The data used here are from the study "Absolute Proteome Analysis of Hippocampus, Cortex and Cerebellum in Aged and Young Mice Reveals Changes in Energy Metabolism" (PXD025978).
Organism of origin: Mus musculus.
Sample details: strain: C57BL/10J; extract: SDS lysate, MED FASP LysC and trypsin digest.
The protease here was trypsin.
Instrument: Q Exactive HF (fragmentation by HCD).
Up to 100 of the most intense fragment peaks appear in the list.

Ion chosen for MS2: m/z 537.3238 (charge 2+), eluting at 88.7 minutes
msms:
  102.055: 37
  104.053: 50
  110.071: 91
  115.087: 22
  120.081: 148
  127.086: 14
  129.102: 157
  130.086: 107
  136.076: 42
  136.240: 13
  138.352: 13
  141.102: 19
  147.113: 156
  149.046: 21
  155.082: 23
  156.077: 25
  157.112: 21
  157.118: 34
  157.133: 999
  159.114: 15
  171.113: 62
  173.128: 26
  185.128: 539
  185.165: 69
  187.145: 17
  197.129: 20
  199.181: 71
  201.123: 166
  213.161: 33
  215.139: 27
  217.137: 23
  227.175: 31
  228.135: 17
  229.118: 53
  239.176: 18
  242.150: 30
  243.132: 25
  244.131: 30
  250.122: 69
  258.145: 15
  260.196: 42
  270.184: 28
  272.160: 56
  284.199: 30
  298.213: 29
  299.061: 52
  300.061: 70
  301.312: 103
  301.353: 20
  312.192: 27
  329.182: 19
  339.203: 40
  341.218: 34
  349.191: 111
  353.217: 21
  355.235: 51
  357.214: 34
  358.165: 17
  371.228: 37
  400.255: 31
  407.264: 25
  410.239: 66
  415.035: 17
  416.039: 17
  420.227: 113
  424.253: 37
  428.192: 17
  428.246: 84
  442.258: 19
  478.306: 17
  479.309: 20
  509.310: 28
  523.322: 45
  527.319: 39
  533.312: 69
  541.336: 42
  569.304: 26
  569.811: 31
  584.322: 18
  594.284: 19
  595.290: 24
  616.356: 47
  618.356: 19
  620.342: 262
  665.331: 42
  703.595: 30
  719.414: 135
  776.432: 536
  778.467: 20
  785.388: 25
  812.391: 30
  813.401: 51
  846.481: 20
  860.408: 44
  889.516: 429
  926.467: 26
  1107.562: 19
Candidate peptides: {"AILGVSLAVCK": 0.99}
Elemental formula: C48H88N12O13S
Calculated mass: 1072.6315 Da
Matched intensity: 65%
Cleavages seen: 9 of 10
Stretches of unproven order: A1-I2
Fragment annotation: 147.113 y1, 250.122 y2, 349.191 y3, 420.227 y4, 533.312 y5, 620.342 y6, 719.414 y7, 776.432 y8, 889.516 y9, 185.128 b2, 298.213 b3, 355.235 b4, 541.336 b6, 129.102 y1-H2O, 130.086 y1-NH3, 523.322 b6-H2O, 157.133 a2, 171.113 internal-LG, 173.128 internal-SL-CO, 199.181 internal-IL-CO, 201.123 internal-SL, 227.175 internal-IL, 244.131 internal-GVS, 272.160 internal-SLA, 284.199 internal-ILG, 357.214 internal-LGVS, 371.228 internal-VSLA